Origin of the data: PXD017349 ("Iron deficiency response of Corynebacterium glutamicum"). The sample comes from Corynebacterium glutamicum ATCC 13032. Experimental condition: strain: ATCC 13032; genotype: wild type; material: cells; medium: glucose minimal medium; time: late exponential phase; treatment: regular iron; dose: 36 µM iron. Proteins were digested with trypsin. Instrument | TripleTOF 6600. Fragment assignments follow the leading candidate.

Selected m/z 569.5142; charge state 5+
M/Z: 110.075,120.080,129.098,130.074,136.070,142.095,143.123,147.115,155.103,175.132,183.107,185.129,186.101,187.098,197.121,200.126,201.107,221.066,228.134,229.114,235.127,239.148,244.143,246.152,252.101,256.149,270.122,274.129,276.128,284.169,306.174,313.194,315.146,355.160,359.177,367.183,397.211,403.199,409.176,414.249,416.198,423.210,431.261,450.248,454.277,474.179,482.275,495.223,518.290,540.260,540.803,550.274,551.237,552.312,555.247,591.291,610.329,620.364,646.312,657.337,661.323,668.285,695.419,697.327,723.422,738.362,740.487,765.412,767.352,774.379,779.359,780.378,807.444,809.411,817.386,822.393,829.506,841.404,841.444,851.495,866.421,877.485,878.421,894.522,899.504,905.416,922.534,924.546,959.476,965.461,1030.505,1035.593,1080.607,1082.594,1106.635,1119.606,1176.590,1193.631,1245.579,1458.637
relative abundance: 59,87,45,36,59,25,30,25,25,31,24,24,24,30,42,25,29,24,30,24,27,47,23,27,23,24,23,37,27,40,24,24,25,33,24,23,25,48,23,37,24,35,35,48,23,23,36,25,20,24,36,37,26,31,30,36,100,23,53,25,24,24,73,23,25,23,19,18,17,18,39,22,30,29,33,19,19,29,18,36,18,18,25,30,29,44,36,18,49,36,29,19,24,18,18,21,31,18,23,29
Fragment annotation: 110.075 Imm-H | 120.080 b2-NH3++ | 147.115 y1 | 239.148 b2-NH3 | 482.275 b4 | 540.803 y10++ | 610.329 b5 | 723.422 b6 | 851.495 b7 | 922.534 y8 | 1035.593 b9 | 1080.607 y10
Interpretation: VRPEQIQAIVDGSASVIGTSHRQPAVK
Est. probability: 90%
PTMs: none; Molecular formula: C122H207N39O39; Calculated monoisotopic mass: 2842.5413 Da; Mass error: -2.4 ppm; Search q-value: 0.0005; Protein: Phosphoserine aminotransferase (serC, A4QCG9); Order not fixed by the main ion series: V1-E4, A8-I9, V10-I17, G18-T19, S20-V26